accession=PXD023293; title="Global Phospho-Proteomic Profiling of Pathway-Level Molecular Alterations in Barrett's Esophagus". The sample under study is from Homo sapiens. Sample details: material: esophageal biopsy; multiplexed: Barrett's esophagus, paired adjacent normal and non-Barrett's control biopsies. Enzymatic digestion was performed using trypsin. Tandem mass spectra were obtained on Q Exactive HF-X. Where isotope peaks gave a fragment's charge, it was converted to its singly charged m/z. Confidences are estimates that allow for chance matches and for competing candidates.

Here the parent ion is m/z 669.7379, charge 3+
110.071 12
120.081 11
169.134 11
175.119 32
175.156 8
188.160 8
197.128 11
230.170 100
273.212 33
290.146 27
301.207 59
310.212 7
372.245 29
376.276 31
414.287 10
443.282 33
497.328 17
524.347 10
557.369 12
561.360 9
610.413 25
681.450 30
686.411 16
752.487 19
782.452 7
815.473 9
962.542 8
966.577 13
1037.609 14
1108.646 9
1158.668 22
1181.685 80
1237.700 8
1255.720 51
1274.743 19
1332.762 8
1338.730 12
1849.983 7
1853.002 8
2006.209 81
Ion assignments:
y1+ +R 175.119
y2+ +D 290.146
y6+ 962.542
y8+ +PV 1158.668
y9+ +P 1255.720
b1+ +(tmt)-A 301.207
b3+ +PV 497.328
b4+ +L 610.413
b5+ +A 681.450
b6+ +A 752.487
y9-H2O+ 1237.700
a1+ 273.212
int(PVL) 310.212
intact tag 230.170
Sequences that fit:
1. (tmt)-APVLAAPPVTVK(tmt)DDR: 99%
Modifications: a TMT 6/10/11-plex tag on the N-terminus and a TMT 6/10/11-plex tag on K12 | Chemical formula: C85[13C]8H157N21[15N]2O25 | Precursor mass error: -0.6 ppm | Matched intensity: 48% | Protein match: Protein cordon-bleu (COBL, O75128) | Location: 900-914 | Observed mass: 2006.192 Da | Residues whose order the peaks leave open: P2-V3, P8-V9, T10-D13